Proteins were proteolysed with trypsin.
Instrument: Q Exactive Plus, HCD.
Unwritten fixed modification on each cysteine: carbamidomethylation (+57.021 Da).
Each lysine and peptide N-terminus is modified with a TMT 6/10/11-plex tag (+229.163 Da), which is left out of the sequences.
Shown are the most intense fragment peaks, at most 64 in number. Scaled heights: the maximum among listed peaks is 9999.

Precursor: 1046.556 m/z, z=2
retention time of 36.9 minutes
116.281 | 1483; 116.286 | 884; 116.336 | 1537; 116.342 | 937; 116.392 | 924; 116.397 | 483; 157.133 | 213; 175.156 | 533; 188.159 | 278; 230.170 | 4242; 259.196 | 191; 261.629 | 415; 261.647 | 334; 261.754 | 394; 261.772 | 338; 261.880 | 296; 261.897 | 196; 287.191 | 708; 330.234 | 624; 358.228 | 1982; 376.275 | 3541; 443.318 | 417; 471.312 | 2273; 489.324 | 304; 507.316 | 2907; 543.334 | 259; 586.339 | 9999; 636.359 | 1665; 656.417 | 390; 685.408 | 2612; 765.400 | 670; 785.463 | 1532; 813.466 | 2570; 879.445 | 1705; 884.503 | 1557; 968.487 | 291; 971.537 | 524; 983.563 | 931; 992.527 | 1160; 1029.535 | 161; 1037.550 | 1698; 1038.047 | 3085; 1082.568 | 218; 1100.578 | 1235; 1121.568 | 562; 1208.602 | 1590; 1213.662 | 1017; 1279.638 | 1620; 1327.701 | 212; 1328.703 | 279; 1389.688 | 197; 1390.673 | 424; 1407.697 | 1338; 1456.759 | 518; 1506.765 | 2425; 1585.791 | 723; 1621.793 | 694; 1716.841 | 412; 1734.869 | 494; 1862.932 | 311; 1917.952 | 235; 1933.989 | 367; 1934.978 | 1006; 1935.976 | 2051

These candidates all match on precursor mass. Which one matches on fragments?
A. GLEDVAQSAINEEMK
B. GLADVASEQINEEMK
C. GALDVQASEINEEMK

Select C (GALDVQASEINEEMK).

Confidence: 99%
What each peak is: 586.339 [b4]; 230.170 [intact tag]; 376.275 [y1]; 1038.047 [prec-17(2+)]; 507.316 [y2]; 685.408 [b5]; 813.466 [b6]; 1506.765 [y11]; 471.312 [b3]; 358.228 [b2]; 879.445 [y5]; 1037.550 [prec-18(2+)]; 636.359 [y3]; 1279.638 [y9]; 1208.602 [y8]; 884.503 [b7]; 1407.697 [y10]; 1100.578 [b9]; 992.527 [y6]; 1213.662 [b10]; 1585.791 [b13]; 287.191 [b1]; 1621.793 [y12]; 765.400 [y4]; 330.234 [a2]; 1121.568 [y7]; 971.537 [b8]; 1456.759 [b12]; 1734.869 [y13]; 1390.673 [y10-17]; 443.318 [a3]; 1716.841 [b14]; 1328.703 [b11+i]; 1082.568 [b9-18]; 1327.701 [b11]; 1389.688 [y10-18]; 259.196 [a1]